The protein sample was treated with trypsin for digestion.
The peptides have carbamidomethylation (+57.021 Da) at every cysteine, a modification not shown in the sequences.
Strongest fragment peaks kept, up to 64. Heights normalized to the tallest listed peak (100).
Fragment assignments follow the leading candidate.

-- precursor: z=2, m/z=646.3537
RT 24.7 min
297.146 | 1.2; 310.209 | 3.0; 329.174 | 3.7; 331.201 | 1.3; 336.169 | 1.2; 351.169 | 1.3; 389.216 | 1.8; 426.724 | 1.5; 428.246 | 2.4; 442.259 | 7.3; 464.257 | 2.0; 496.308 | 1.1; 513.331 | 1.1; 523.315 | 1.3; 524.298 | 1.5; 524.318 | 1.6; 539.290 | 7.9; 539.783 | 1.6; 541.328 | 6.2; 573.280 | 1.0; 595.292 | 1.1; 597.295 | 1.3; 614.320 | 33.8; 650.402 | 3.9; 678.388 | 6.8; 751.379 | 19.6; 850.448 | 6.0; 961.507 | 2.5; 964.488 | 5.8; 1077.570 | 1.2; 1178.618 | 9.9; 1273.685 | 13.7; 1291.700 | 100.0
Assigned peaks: 614.32 -> y6, 751.38 -> y7 +H, 850.45 -> y8 +V, 964.49 -> y9 +N, 1077.57 -> y10 +L, 539.29 -> y10(2+), 1178.62 -> y11 +T, 442.26 -> b4, 541.33 -> b5 +V, 678.39 -> b6 +H, 961.51 -> b9 +PAD, 597.30 -> y6-17, 310.21 -> b3-18, 523.32 -> b5-18, 524.30 -> b5-17, 1291.70 -> p, 428.25 -> int. TLNV, 464.26 -> int. LNVH
Peptide call: ITLNVHPADGVR
Est. probability: 0.99
PTMs: none
Elemental formula: C56H94N18O17
Error: -9.0 ppm
Matched intensity: 85%
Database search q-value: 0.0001